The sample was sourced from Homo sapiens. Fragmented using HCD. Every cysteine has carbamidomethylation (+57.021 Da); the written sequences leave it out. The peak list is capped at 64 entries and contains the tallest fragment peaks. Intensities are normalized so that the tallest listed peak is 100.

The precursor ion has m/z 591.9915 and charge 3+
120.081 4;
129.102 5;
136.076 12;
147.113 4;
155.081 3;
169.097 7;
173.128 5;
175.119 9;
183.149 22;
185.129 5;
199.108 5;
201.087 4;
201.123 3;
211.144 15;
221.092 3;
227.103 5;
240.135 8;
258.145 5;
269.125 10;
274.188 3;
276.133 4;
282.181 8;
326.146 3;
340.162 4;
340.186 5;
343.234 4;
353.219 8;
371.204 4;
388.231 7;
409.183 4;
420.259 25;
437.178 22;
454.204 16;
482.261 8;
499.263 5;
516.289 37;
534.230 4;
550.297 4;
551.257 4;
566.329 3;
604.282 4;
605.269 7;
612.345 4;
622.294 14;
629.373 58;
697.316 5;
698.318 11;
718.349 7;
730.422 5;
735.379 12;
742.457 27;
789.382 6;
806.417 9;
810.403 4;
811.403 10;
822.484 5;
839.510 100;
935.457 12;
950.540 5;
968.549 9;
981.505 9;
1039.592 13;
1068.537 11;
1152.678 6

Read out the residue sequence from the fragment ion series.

In neutral form, the 3+ precursor at m/z 591.9915 has a mass of 1772.953 Da.

y series, C-terminal end first, starting from the mass of water plus a proton (19.018):
y1 175.119: +156.101 = R
y2 274.188: +99.069 = V
y3 388.231: +114.043 = N
y4 516.289: +128.058 = Q
y5 629.373: +113.084 = L/I
y6 742.457: +113.084 = L/I
y7 839.510: +97.053 = P
y8 968.549: +129.039 = E
y9 1039.592: +71.043 = A
y10 1152.678: +113.086 = L/I
Final y -> MH+: 621.28 = a stretch of undetermined residues

b-ion ladder, read starting at the N-terminus, from a single proton (1.007):
b(n) 340.162: +339.155 = a stretch of undetermined residues
b(n) 454.204: +114.042 = N
b(n) 551.257: +97.053 = P
b(n) 622.294: +71.037 = A
b(n) 735.379: +113.085 = L/I
b(n) 806.417: +71.038 = A
b(n) 935.457: +129.040 = E

These steps get as far as [339.155 Da]NPALAEPLLQNVR, leaving the gaps open. L stands for leucine or isoleucine, which have the same mass.

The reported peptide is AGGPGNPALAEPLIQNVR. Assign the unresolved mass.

339.155: AGGPG, 339.154 by calculation
The whole peptide comes to 1772.953 Da, against 1772.953 measured.

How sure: 99%
Peak identities:
- int(GP), 155.081
- int(PA), 169.097
- y1, 175.119
- int(PL-28), 183.149
- int(AL), 185.129
- int(EP-28), 199.108
- int(AE), 201.087
- int(PL), 211.144
- int(EP), 227.103
- int(PGN), 269.125
- y2, 274.188
- int(PAL), 282.181
- int(GPGN), 326.146
- b5, 340.162
- int(EPL), 340.186
- int(PALA), 353.219
- y3-17, 371.204
- y3, 388.231
- y7^2+, 420.259
- b6-17, 437.178
- b6, 454.204
- int(PALAE), 482.261
- y4-17, 499.263
- y4, 516.289
- b7-17, 534.230
- int(PGNPAL), 550.297
- b7, 551.257
- int(PLIQN), 566.329
- b8-18, 604.282
- b8-17, 605.269
- y5-17, 612.345
- b8, 622.294
- y5, 629.373
- b9-17, 718.349
- b9, 735.379
- y6, 742.457
- b10-17, 789.382
- b10, 806.417
- y7-17, 822.484
- y7, 839.510
- b11, 935.457
- y8-18, 950.540
- y8, 968.549
- y9, 1039.592
- y10, 1152.678